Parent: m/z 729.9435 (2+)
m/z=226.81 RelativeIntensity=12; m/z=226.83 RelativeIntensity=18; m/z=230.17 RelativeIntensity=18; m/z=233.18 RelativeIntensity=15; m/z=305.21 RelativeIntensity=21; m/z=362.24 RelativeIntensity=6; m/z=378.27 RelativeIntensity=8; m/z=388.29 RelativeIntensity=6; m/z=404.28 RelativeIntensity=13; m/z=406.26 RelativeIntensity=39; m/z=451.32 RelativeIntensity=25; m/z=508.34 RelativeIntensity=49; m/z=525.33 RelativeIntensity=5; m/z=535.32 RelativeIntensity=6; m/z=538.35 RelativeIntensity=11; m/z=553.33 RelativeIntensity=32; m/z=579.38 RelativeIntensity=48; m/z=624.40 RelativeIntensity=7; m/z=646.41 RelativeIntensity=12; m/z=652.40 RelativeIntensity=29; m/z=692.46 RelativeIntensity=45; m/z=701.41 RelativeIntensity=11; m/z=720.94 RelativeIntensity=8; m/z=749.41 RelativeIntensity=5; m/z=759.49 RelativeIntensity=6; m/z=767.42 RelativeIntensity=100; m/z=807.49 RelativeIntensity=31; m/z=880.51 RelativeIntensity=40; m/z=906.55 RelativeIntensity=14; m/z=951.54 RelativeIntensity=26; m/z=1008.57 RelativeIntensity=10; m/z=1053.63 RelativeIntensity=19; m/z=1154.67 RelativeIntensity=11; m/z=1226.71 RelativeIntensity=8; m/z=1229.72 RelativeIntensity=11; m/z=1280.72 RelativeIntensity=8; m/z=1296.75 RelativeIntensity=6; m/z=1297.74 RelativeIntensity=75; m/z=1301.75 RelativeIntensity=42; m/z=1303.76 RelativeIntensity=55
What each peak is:
451.32,y1 +K[TMTpro]
508.34,y2 +G
579.38,y3 +A
692.46,y4 +I
807.49,y5 +D
906.55,y6 +V
1053.63,y7 +F
406.26,b1 +[TMTpro]-T
553.33,b2 +F
652.40,b3 +V
767.42,b4 +D
880.51,b5 +I
951.54,b6 +A
1008.57,b7 +G
535.32,b2-H2O
749.41,b4-H2O
378.27,a1
525.33,a2
624.40,a3
720.94,precursor-H2O++
305.21,intact tag
Candidates, best first:
#1 [TMTpro]-TFVDIAGK[TMTpro]	secure, 99%
Mods: a TMTpro tag on the N-terminus and a TMTpro tag on K8 | Elemental formula: C55[13C]14H113N11[15N]4O18 | Error: -1.0 ppm | Intensity explained: 62% | Cleavages seen: 7 of 7 | Protein match: Putative Flp pilus-assembly TadG-like N-terminal domain-containing protein (Bd0148, Q6MRD9) | Residues: 635-642 | Taxon: Bdellovibrio bacteriovorus

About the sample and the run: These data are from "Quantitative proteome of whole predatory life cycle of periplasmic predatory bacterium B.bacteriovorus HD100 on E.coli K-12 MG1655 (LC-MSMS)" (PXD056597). organism=Bdellovibrio bacteriovorus HD100. Sample details: strain: HD100 and K-12 MG1655; material: cell pellet; genotype: wild type; medium: Ca/HEPES buffer. Peptides were generated by digestion with trypsin. Acquired on Orbitrap Fusion Lumos.